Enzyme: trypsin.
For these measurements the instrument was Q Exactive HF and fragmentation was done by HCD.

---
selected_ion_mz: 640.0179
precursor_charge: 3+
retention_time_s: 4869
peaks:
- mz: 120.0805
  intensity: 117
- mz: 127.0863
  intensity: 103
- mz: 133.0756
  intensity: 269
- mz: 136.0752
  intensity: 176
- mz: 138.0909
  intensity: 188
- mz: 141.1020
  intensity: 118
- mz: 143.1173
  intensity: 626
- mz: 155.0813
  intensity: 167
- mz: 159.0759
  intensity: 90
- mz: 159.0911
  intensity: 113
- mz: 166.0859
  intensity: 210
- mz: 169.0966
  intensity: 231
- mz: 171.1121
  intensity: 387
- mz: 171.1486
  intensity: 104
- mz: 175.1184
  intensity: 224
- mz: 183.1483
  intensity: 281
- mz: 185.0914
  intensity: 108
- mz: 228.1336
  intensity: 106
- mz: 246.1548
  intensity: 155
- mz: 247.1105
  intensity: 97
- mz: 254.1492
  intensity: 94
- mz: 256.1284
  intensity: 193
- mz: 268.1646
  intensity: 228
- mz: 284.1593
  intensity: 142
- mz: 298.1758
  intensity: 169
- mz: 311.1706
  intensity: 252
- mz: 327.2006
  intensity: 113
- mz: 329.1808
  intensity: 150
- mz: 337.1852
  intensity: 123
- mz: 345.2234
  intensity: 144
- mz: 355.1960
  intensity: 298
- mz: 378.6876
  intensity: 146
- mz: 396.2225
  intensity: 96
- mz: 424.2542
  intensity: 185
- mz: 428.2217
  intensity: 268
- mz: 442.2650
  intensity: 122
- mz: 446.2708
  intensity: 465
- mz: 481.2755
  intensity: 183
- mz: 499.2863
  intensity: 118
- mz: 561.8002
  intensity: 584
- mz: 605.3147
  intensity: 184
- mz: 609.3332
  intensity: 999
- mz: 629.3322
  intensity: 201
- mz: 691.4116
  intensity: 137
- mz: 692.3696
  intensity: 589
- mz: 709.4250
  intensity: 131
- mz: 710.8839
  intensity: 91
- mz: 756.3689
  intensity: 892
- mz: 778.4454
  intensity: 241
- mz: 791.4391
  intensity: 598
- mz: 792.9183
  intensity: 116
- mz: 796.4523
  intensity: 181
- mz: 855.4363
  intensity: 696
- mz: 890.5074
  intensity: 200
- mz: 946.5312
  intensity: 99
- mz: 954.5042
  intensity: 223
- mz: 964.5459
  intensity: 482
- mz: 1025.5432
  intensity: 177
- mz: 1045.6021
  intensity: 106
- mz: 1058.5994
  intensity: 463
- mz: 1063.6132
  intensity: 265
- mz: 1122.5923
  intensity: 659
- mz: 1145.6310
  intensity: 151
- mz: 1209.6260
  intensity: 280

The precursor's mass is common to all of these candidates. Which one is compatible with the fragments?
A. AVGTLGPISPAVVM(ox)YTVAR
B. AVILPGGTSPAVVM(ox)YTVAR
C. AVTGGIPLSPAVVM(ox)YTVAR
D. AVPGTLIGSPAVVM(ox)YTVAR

A: AVGTLGPISPAVVM(ox)YTVAR. The counts of b and y ions that match are 24 for A, 20 for B, 22 for C and 21 for D.

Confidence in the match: almost certain, 99%
Labelled peaks: 175.12 -> y1, 246.15 -> y2, 345.22 -> y3, 446.27 -> y4, 609.33 -> y5, 756.37 -> y6, 378.69 -> y6++, 855.44 -> y7, 428.22 -> y7++, 954.50 -> y8, 1025.54 -> y9, 1122.59 -> y10, 561.80 -> y10++, 1209.63 -> y11, 605.31 -> y11++, 171.11 -> b2, 228.13 -> b3, 329.18 -> b4, 442.27 -> b5, 499.29 -> b6, 709.43 -> b8, 796.45 -> b9, 964.55 -> b11, 1063.61 -> b12, 692.37 -> y6-CH4SO, 791.44 -> y7-CH4SO, 396.22 -> y7-CH4SO++, 890.51 -> y8-CH4SO, 1058.60 -> y10-CH4SO, 1145.63 -> y11-CH4SO, 311.17 -> b4-H2O, 424.25 -> b5-H2O, 481.28 -> b6-H2O, 691.41 -> b8-H2O, 778.45 -> b9-H2O, 946.53 -> b11-H2O, 1045.60 -> b12-H2O, 143.12 -> a2, 127.09 -> GP-CO internal, 141.10 -> PA-CO internal, 155.08 -> GP internal, 159.08 -> GT internal, 169.10 -> PA internal, 185.09 -> SP internal, 247.11 -> VM(ox) internal, 256.13 -> SPA internal, 268.16 -> LGP internal, 298.18 -> PIS internal, 355.20 -> GPIS internal, 136.08 -> imm Y